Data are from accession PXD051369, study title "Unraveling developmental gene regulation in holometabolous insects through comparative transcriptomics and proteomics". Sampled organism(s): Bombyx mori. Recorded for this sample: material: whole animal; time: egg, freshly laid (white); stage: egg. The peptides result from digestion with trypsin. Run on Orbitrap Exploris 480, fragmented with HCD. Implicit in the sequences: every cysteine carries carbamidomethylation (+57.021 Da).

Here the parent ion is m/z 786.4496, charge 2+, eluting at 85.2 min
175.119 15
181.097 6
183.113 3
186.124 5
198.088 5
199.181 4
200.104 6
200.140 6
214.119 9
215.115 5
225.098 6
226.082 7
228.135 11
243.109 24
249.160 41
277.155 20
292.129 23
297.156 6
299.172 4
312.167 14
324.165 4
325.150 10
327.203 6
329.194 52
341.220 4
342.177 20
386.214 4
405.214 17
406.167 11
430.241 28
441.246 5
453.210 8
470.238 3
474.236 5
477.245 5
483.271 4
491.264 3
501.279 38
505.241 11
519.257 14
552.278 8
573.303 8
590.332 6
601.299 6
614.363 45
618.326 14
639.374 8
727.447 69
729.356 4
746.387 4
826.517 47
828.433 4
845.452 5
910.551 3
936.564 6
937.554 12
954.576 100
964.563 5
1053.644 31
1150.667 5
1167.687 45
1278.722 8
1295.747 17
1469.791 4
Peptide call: IYQNVQVIIATPGR 0.99
Modified residues: none | Molecular formula: C71H118N20O20 | Precursor mass error: +1.0 ppm | Explained intensity: 87% | Bond coverage: 11 of 13 | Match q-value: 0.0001 | Species: Bombyx mori | Precursor neutral mass: 1570.885 Da
Fragment assignments: [(954.576, "y9"), (727.447, "y7"), (329.194, "y3"), (826.517, "y8"), (1167.687, "y11"), (614.363, "y6"), (249.160, "a2"), (501.279, "y5"), (1053.644, "y10"), (430.241, "y4"), (243.109, "int. QN"), (292.129, "int. YQ"), (342.177, "int. QNV"), (277.155, "b2"), (1295.747, "y12"), (405.214, "b3"), (175.119, "y1"), (312.167, "y3-NH3"), (618.326, "b5"), (519.257, "b4"), (937.554, "y9-NH3"), (505.241, "int. YQNV"), (228.135, "int. VQ"), (214.119, "int. NV"), (1278.722, "y12-NH3"), (639.374, "y12-H2O 2+"), (327.203, "int. VQV"), (601.299, "b5-NH3"), (936.564, "y9-H2O"), (200.140, "int. VQ-CO"), (590.332, "a5"), (186.124, "int. NV-CO"), (441.246, "int. NVQV"), (215.115, "y2-NH3"), (845.452, "b7"), (1150.667, "y11-NH3"), (828.433, "b7-NH3"), (746.387, "b6"), (729.356, "b6-NH3"), (341.220, "int. QVI"), (483.271, "y5-H2O"), (470.238, "int. QNVQ"), (491.264, "a4")]